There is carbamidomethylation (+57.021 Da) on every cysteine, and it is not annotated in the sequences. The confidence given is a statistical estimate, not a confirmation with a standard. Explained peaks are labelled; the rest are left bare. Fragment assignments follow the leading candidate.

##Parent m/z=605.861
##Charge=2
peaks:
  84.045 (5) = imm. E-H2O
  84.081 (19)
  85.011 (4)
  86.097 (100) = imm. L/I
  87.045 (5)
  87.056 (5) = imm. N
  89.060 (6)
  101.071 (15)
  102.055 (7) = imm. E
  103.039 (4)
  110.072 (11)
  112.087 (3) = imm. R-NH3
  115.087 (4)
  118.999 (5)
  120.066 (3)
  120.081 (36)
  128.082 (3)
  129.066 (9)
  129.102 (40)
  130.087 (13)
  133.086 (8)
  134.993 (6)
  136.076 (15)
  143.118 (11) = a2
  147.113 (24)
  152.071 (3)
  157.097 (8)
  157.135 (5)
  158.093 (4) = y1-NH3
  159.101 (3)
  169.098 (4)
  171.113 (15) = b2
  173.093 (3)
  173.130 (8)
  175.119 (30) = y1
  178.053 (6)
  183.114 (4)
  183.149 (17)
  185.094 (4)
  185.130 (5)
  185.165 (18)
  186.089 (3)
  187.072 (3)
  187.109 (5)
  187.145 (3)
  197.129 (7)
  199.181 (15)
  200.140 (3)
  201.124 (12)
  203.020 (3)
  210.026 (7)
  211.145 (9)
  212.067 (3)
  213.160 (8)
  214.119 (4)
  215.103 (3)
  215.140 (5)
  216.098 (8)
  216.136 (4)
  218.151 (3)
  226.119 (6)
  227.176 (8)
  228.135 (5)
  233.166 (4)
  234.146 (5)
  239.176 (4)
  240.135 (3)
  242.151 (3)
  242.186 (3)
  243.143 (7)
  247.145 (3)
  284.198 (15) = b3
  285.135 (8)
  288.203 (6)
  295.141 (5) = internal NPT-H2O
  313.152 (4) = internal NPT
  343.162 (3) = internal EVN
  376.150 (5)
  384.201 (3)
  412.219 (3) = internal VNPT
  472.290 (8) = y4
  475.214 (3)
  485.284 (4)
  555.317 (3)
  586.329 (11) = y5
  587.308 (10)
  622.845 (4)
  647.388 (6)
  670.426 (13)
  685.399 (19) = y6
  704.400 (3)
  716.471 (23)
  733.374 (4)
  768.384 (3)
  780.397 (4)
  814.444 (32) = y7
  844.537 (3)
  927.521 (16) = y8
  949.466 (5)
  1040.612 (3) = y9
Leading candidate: GILIEVNPTVR, near certain
Cleavages seen: 7 of 10 | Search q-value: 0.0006 | Taxon: Saccharomyces cerevisiae

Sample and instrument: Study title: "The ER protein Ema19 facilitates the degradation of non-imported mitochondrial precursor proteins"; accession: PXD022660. Species in the dataset: Chlamydomonas reinhardtii and Saccharomyces cerevisiae. The sample: material: cell lysate; medium: full medium with 2% glucose; extract: GFP-Trap co-immunoprecipitation, on-bead tryptic digest. Proteins were proteolysed with trypsin. The experiment used Q Exactive HF as its mass spectrometer. Multiply charged fragments may be listed at their singly charged m/z, since the data were charge-deconvoluted.